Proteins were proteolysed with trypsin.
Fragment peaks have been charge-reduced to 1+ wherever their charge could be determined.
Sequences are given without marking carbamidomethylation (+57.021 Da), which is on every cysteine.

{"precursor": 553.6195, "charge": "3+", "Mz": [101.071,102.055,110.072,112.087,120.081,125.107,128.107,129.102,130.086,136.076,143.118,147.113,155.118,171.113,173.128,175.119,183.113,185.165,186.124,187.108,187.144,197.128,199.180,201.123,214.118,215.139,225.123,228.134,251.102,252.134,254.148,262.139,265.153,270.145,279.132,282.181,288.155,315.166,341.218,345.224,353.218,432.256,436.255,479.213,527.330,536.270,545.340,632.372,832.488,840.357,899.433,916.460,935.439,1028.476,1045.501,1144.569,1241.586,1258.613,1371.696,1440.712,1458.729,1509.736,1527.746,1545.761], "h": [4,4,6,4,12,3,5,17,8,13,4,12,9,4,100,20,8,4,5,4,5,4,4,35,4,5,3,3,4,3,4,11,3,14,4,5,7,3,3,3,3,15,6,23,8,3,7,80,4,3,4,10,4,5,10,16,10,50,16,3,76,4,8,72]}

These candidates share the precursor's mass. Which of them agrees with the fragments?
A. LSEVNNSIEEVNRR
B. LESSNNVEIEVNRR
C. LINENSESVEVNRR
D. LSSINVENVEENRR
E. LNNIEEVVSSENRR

Option D. The counts of b and y ions that match are 4 for A, 2 for B, 3 for C, 10 for D and 3 for E.

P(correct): 0.99
Matched peaks:
102.055 → E immonium
112.087 → R-NH3 immonium
173.128 → a2
175.119 → y1
183.113 → b2-H2O
186.124 → NV-CO internal
201.123 → b2
214.118 → NV internal
228.134 → IN internal
270.145 → b3-H2O
288.155 → b3
315.166 → SIN internal
899.433 → y7-NH3
916.460 → y7
1028.476 → y8-NH3
1045.501 → y8
1144.569 → y9
1241.586 → y10-NH3
1258.613 → y10
1371.696 → y11
1440.712 → y12-H2O
1458.729 → y12
1527.746 → y13-H2O
1545.761 → y13